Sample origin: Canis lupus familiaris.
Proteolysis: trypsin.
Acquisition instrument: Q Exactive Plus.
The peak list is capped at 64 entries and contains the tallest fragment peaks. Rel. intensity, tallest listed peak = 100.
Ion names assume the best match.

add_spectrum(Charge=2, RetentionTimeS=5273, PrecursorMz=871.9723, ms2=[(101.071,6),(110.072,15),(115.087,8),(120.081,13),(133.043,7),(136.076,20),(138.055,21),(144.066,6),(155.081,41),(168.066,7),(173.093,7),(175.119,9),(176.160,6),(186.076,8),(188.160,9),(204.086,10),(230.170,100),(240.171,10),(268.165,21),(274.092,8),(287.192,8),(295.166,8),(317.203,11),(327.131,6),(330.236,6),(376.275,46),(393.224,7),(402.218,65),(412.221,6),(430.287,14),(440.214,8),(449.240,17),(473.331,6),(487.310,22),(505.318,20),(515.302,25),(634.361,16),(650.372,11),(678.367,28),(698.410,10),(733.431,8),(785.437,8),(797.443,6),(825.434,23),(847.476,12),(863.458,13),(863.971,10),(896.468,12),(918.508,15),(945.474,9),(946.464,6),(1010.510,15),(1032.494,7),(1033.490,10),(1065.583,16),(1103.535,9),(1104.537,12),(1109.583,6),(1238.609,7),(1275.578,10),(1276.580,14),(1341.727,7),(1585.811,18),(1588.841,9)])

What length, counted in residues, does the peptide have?
11 residues.

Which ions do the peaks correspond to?
376.28	y1 +K[TMT6plex]
505.32	y2 +E
634.36	y3 +E
733.43	y4 +V
847.48	y5 +N
918.51	y6 +A
1065.58	y7 +F
1341.73	y9 +LY
287.19	b1 +[TMT6plex]-G
402.22	b2 +D
515.30	b3 +L
678.37	b4 +Y
825.43	b5 +F
896.47	b6 +A
1010.51	b7 +N
1109.58	b8 +V
487.31	a3
650.37	a4
797.44	a5
863.46	precursor-NH3++
120.08	immonium F
136.08	immonium Y
230.17	cleaved tag

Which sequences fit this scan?
[TMT6plex]-GDLYFANVEEK[TMT6plex] (prob. 99%)